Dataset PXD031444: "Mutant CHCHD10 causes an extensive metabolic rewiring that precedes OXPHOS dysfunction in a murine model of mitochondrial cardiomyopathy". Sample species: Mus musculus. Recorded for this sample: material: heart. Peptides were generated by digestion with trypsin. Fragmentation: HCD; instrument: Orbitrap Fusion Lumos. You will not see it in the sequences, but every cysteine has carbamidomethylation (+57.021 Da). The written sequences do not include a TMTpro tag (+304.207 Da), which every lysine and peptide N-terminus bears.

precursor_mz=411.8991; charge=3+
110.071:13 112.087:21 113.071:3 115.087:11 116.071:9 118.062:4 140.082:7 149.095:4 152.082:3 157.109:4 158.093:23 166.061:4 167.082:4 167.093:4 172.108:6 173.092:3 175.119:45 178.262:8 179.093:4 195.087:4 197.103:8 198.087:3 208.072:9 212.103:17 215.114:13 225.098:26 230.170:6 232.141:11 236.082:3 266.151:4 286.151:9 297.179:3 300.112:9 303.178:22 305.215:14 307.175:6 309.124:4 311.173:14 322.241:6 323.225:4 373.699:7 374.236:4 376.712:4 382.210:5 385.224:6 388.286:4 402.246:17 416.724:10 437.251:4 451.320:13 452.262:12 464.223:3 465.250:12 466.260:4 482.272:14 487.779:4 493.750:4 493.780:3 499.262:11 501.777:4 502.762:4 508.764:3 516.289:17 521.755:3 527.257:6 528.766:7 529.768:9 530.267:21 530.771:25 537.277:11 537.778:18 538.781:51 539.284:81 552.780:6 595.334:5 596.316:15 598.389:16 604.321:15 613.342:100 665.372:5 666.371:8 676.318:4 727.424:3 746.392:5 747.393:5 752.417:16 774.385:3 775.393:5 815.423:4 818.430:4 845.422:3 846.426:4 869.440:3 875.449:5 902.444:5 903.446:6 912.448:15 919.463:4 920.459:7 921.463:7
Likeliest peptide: CRPNVAGR (confident, 99%)
Molecular formula: C44[13C]7H89N17[15N]2O14S | Calculated mass: 1232.6733 Da | Precursor error: +1.8 ppm | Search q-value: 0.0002 | Residues the ladder does not order: none
Peak labels:
y1: 175.119
y2: 232.141
y3: 303.178
y4: 402.246
y5: 516.289
y6: 613.342
y6^2: 307.175
y7^2: 385.224
b1: 465.250
b4^2: 416.724
b5^2: 466.260
b6^2: 501.777
y1-H2O: 157.109
y1-NH3: 158.093
y2-NH3: 215.114
y3-NH3: 286.151
y5-NH3: 499.262
y6-NH3: 596.316
y7-NH3: 752.417
y7-NH3^2: 376.712
b2-NH3: 604.321
b4-NH3: 815.423
a1: 437.251
PNV internal: 311.173
PNVA internal: 382.210
imm(R-NH3): 112.087
tag ion: 305.215